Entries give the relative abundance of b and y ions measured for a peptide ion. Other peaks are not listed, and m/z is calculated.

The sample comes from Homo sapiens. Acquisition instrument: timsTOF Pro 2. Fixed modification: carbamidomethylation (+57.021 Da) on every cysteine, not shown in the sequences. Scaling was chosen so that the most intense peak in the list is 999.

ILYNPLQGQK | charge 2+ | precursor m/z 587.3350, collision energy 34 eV
227.175 41 b2+
332.193 125 y3+
390.239 35 b3+
460.251 231 y4+
504.282 77 b4+
573.336 58 y5+
601.334 56 b5+
670.388 999 y6+
714.419 47 b6+
784.431 522 y7+
842.477 33 b7+
899.499 27 b8+
947.495 608 y8+
1060.579 200 y9+

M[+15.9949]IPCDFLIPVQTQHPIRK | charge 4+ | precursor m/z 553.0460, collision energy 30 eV
416.298 29 y3+
440.262 326 y7++
504.291 576 y8++
513.351 314 y4+
518.210 253 b4+
553.825 297 y9++
602.352 999 y10++
633.237 203 b5+
650.410 617 y5+
658.893 241 y11++
715.436 359 y12++
778.468 314 y6+
780.305 558 b6+
846.483 209 y14++
879.516 282 y7+
893.390 579 b7+
1006.474 68 b8+
1007.574 153 y8+
1106.643 126 y9+
1203.696 100 y10+

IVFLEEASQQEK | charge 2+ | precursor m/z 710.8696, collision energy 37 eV
360.228 405 b3+
532.273 652 y4+
619.305 999 y5+
819.384 759 y7+
948.427 561 y8+
1061.511 248 y9+
1208.579 215 y10+
1307.648 330 y11+

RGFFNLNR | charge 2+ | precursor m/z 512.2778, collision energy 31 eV
289.162 444 y2+
361.198 758 b3+
508.267 548 b4+
516.289 366 y4+
622.310 999 b5+
663.357 614 y5+
735.394 274 b6+
810.426 751 y6+
849.437 522 b7+
867.447 536 y7+

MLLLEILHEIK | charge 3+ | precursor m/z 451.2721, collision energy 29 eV
245.132 945 b2+
389.239 689 y3+
497.800 867 y8++
526.298 999 y4+
554.342 627 y9++
600.343 689 b5+
639.382 527 y5+
752.466 589 y6+
881.509 705 y7+
994.593 372 y8+

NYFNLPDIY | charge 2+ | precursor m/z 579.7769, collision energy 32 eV
278.114 999 b2+
425.182 875 b3+
507.245 561 y4+
539.225 292 b4+
652.309 707 b5+
864.389 255 b7+
977.473 423 b8+

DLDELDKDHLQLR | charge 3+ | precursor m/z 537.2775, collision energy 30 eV
229.118 141 b2+
333.706 376 y5++
344.145 279 b3+
416.262 262 y3+
455.267 327 y7++
473.188 307 b4+
512.780 334 y8++
529.346 448 y4+
541.243 434 b9++
569.322 672 y9++
633.844 258 y10++
666.405 555 y5+
691.357 899 y11++
781.432 999 y6+
909.526 258 y7+
944.421 320 b8+
1024.553 341 y8+
1081.480 165 b9+
1137.637 334 y9+
1194.564 31 b10+

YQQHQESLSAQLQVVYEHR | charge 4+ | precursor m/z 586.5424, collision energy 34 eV
221.114 99 y3++
292.129 700 b2+
312.178 389 y2+
441.220 389 y3+
451.194 321 b7++
465.743 732 y7++
522.285 529 y8++
551.252 565 b9++
557.247 420 b4+
586.770 606 b10++
604.284 692 y4+
650.799 565 b11++
685.305 380 b5+
703.352 999 y5+
707.341 443 b12++
802.421 190 y6+
814.348 108 b6+
901.380 330 b7+
930.479 416 y7+
1014.464 289 b8+
1016.492 167 b17++
1026.516 289 y17++
1043.563 45 y8+
1300.592 208 b11+
1329.691 244 y11+
1442.775 41 y12+

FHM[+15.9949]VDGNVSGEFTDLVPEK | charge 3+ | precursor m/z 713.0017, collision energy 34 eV
373.208 276 y3+
409.169 675 b7++
458.703 999 b8++
472.277 703 y4+
502.219 689 b9++
530.729 779 b10++
585.361 351 y5+
646.265 317 b5+
700.388 241 y6+
703.287 772 b6+
776.822 544 b14++
801.435 303 y7+
817.330 565 b7+
853.418 289 y16++
916.398 344 b8+
948.504 538 y8+
1003.430 310 b9+
1060.452 400 b10+
1077.546 475 y9+
1189.494 145 b11+
1221.600 469 y11+
1491.733 420 y14+

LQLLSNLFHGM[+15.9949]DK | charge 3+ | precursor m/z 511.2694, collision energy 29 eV
242.150 999 b2+
355.234 445 b3+
466.197 445 y4+
489.229 559 y8++
532.745 911 y9++
555.350 362 b5+
589.287 606 y10++
603.255 983 y5+
645.829 497 y11++
669.393 310 b6+
709.858 476 y12++
750.324 507 y6+
863.408 497 y7+
977.451 269 y8+
1064.483 393 y9+
1177.567 186 y10+

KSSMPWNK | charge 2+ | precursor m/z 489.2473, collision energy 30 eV
434.207 470 b4+
544.288 999 y4+
717.339 717 b6+
762.360 666 y6+
831.382 709 b7+
849.392 401 y7+

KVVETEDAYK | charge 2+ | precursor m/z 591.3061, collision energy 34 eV
327.239 956 b3+
726.330 999 y6+
801.399 510 b7+
855.373 858 y7+
954.441 434 y8+

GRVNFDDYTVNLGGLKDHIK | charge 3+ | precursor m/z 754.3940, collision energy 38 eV
397.256 45 y3+
402.685 40 b7++
427.241 277 b4+
434.256 999 y8++
490.798 464 y9++
512.283 268 y4+
534.741 326 b9++
547.819 294 y10++
574.310 223 b5+
597.354 348 y11++
640.378 250 y5+
641.297 415 b11++
647.878 526 y12++
689.337 312 b6+
697.839 473 b12++
729.409 281 y13++
753.462 219 y6+
804.363 334 b7+
810.483 455 y7+
867.505 299 y8+
932.963 433 b17++
967.427 232 b8+
980.589 192 y9+
1001.492 308 b18++
1058.035 272 b19++
1068.474 201 b9+
1094.632 103 y10+
1167.543 192 b10+
1281.586 250 b11+
1294.748 285 y12+
1394.670 290 b12+
1621.797 156 b15+

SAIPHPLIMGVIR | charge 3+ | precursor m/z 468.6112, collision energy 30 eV
444.293 333 y4+
449.781 362 y8++
518.310 290 y9++
575.333 307 y5+
603.325 203 b6+
658.897 391 y12++
688.417 602 y6+
716.409 237 b7+
801.502 182 y7+
898.554 999 y8+
1035.613 142 y9+
1132.666 104 y10+